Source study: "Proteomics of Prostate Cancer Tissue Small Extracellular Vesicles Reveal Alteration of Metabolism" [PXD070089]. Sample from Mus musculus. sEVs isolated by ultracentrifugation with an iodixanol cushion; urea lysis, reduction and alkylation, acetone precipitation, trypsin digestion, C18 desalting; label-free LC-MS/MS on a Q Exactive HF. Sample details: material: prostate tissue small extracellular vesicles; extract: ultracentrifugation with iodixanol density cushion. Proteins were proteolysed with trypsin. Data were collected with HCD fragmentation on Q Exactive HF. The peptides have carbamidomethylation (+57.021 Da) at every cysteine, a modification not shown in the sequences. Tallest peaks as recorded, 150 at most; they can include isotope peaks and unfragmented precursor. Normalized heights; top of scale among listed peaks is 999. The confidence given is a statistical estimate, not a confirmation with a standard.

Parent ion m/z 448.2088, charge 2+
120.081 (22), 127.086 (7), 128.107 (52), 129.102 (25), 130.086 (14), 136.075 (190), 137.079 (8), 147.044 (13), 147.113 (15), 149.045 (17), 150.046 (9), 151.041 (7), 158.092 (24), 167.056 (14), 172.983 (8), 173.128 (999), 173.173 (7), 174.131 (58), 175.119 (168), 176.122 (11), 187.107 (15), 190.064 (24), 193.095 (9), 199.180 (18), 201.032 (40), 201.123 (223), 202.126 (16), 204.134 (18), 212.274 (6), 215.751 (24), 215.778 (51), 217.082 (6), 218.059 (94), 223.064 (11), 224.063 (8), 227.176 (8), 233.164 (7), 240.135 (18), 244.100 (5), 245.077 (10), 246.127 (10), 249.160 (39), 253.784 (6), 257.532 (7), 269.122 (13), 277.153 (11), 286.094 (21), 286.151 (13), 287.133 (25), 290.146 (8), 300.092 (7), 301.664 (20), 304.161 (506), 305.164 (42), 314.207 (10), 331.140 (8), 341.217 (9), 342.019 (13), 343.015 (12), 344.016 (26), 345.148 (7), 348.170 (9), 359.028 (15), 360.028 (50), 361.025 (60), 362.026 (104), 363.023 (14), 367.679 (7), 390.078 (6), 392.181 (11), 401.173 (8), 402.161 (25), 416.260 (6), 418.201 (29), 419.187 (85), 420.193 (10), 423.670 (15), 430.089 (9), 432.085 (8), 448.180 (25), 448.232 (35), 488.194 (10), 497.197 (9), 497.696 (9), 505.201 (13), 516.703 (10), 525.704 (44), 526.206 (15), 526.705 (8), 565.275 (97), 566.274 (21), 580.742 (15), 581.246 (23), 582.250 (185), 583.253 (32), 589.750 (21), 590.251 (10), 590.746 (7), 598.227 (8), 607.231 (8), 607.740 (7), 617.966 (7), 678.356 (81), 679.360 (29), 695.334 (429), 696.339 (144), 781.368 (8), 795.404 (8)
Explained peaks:
  175.12 y1
  290.15 y2
  418.20 y3
  565.28 y4
  678.36 y5
  218.06 b2
  331.14 b3
  158.09 y1-NH3
  401.17 y3-NH3
  190.06 a2
  120.08 immonium F
  176.12 y1 isotope
  566.27 y4 isotope
  679.36 y5 isotope
Putative IDs:
  GCIFQDR - 0.50
Precursor neutral mass: 894.403 Da